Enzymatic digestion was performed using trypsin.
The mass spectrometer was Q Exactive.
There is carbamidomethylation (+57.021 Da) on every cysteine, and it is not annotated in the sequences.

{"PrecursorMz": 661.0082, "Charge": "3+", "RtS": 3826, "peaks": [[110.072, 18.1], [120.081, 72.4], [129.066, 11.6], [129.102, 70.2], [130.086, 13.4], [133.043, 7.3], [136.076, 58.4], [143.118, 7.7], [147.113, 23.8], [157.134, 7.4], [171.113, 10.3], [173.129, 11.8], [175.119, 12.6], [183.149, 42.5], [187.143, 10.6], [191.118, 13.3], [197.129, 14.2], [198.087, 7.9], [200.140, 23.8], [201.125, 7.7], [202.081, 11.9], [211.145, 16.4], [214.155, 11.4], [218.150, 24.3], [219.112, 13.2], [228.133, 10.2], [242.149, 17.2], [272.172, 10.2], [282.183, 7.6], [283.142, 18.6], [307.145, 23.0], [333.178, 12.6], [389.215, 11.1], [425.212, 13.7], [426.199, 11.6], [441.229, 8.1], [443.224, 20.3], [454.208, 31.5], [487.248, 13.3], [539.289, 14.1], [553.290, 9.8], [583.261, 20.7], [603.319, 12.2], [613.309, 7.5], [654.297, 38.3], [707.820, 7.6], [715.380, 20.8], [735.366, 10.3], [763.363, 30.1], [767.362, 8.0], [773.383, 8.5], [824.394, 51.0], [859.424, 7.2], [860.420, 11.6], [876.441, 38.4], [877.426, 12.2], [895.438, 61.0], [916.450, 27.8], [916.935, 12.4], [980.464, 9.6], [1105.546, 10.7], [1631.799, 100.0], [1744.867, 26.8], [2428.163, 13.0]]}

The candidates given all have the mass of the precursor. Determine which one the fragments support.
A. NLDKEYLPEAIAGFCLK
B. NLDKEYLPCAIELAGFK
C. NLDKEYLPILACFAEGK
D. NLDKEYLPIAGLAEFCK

Option: D; peptide: NLDKEYLPIAGLAEFCK. Matched ions (b and y): 6 for A, 6 for B, 8 for C and 13 for D.

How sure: 99%
Ions assigned: imm F (120.081); AG internal (129.066); y1-H2O (129.102); y1-NH3 (130.086); imm C(cam) (133.043); imm Y (136.076); GL-CO internal (143.118); y1 (147.113); GL internal (171.113); LP-CO internal (183.149); a2 (200.140); LP internal (211.145); b2 (228.133); IAG internal (242.149); PIA internal (282.183); y2 (307.145); y3 (454.208); b8(2+) (487.248); y10(2+) (553.290); y4 (583.261); y5 (654.297); a6 (735.366); b6 (763.363); y6 (767.362); y7 (824.394); b7-NH3 (859.424); b7 (876.441); y8-H2O (877.426); y8 (895.438)